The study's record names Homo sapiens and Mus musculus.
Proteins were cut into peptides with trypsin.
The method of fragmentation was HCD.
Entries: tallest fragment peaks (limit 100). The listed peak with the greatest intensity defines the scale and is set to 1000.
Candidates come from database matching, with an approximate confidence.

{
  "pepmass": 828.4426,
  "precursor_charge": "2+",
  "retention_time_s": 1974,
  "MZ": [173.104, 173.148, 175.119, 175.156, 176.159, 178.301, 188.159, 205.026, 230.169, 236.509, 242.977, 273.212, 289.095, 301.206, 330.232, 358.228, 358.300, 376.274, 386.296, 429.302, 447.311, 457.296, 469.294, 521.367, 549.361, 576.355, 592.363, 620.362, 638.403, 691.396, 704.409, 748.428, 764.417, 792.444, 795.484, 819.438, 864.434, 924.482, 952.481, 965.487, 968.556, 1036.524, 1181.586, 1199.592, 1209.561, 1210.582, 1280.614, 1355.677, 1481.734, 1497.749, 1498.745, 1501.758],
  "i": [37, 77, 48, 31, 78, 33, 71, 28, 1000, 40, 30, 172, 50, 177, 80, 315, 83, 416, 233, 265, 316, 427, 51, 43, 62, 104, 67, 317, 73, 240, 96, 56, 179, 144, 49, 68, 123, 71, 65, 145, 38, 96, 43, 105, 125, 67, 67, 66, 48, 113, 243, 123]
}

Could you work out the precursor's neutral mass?
Take the m/z, subtract 1.00728, multiply what remains by 2, and you get 1654.871 Da.

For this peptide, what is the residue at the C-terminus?
K, that is, lysine.

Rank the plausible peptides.
(tmt)-AGVYATC(cam)QEAK(tmt) [confident, 99%]

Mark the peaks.
230.169 (intact tag) | 273.212 (a(1)) | 289.095 (int. C(cam)Q) | 301.206 (b(1)) | 330.232 (a(2)) | 358.228 (b(2)) | 376.274 (y(1)) | 429.302 (a(3)) | 447.311 (y(2)) | 457.296 (b(3)) | 576.355 (y(3)) | 592.363 (a(4)) | 620.362 (b(4)) | 691.396 (b(5)) | 704.409 (y(4)) | 792.444 (b(6)) | 819.438 (precursor-H2O++) | 864.434 (y(5)) | 924.482 (a(7)) | 952.481 (b(7)) | 965.487 (y(6)) | 1036.524 (y(7)) | 1181.586 (y(8)-H2O) | 1199.592 (y(8)) | 1209.561 (b(9)) | 1280.614 (b(10)) | 1355.677 (y(10))

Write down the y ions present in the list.
y1, y2, y3, y4, y5, y6, y7, y8 and y10.